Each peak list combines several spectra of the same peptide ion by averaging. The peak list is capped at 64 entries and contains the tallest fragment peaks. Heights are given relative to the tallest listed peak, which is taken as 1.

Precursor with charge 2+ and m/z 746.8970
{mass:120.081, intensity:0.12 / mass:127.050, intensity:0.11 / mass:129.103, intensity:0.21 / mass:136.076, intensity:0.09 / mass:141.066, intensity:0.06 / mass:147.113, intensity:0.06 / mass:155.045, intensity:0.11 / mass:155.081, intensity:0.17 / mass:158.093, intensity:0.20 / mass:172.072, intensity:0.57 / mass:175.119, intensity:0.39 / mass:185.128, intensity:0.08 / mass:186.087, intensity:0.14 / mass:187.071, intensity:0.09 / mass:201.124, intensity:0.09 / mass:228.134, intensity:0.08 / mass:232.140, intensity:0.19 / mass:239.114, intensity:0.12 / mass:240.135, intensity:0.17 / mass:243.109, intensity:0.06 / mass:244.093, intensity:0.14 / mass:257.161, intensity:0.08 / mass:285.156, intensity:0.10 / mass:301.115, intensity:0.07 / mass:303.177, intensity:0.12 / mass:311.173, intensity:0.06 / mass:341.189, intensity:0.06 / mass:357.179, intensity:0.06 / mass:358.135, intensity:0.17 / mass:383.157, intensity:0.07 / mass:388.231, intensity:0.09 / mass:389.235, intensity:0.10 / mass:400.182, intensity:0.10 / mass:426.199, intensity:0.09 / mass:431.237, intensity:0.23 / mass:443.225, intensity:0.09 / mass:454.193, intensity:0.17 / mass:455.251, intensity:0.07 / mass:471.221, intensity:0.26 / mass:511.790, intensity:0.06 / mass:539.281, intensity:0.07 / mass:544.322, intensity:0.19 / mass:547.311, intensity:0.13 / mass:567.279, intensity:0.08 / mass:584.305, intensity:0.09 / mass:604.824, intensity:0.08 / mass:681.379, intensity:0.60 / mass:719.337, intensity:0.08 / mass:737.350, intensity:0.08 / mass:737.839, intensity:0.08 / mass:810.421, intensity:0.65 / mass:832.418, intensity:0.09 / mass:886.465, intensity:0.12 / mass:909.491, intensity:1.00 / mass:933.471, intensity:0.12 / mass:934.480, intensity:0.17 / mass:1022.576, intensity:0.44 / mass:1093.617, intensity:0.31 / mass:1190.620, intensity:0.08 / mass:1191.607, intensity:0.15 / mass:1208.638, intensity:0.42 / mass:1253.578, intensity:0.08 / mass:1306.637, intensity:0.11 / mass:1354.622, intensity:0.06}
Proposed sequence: GNIDAIVEHIQQR
Match probability: 0.99
Also possible: n/a
Modifications: none; Calculated mass: 1491.7794 Da; Order not shown by the fragments: G1-N2
Labelled peaks:
155.045  b2-NH3
158.093  y1-NH3
172.072  b2
175.119  y1
185.128  AI internal
187.071  DA internal
228.134  NI internal
257.161  a3
285.156  b3
303.177  y2
383.157  b4-NH3
400.182  b4
431.237  y3
443.225  a5
454.193  b5-NH3
455.251  y7^2+
471.221  b5
511.790  y8^2+
544.322  y4
547.311  y9^2+
567.279  b6-NH3
584.305  b6
604.824  y10^2+
681.379  y5
810.421  y6
909.491  y7
1022.576  y8
1093.617  y9
1190.620  b11
1191.607  y10-NH3
1208.638  y10

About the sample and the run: The sample was sourced from Escherichia coli. The spectra were recorded with HCD fragmentation.